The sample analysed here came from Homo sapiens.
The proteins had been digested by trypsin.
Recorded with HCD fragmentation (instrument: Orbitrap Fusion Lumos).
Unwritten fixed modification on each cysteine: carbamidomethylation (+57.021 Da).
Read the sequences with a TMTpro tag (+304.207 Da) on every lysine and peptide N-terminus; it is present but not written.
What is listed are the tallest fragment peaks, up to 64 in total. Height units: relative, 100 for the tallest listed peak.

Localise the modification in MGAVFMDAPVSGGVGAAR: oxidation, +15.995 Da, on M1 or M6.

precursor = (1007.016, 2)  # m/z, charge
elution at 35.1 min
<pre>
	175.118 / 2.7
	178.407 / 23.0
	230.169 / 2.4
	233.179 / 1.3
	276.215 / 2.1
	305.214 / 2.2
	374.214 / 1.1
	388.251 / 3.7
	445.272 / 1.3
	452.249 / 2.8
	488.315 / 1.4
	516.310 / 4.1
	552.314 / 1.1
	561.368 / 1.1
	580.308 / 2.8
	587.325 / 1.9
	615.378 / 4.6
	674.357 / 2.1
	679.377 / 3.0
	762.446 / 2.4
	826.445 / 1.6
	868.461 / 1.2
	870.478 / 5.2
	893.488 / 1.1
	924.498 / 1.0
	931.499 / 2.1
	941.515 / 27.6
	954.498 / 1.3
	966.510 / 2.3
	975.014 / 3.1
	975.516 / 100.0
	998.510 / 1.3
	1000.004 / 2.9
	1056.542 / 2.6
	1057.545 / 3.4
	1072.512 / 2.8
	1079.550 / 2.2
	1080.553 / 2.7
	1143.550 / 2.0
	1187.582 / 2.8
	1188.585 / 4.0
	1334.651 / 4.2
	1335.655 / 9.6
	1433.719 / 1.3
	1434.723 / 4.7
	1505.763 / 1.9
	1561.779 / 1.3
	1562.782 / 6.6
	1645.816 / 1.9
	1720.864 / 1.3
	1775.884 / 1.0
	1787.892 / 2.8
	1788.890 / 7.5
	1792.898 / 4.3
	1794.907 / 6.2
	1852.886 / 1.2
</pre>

M1 bears the modification, and the peptide is M(+15.99)GAVFMDAPVSGGVGAAR. Agreement with b3 at 580.308, b4 at 679.377 and y14 at 1334.651 is found for M1 but not for M6.

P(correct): 99%
Ion assignments:
- y1, 175.118
- intact tag, 305.214
- y4, 374.214
- b2-CH4SO, 445.272
- b1, 452.249
- b3-CH4SO, 516.310
- a3, 552.314
- b3, 580.308
- y7, 587.325
- b4-CH4SO, 615.378
- y8, 674.357
- b4, 679.377
- b5-CH4SO, 762.446
- b5, 826.445
- y10, 870.478
- b6-CH4SO, 893.488
- y11, 941.515
- parent-CH4SO++, 975.014
- y12, 1056.542
- y12 13C, 1057.545
- b7, 1072.512
- b8-CH4SO, 1079.550
- b8-CH4SO 13C, 1080.553
- b8, 1143.550
- y13, 1187.582
- y13 13C, 1188.585
- y14, 1334.651
- y15, 1433.719
- y17, 1561.779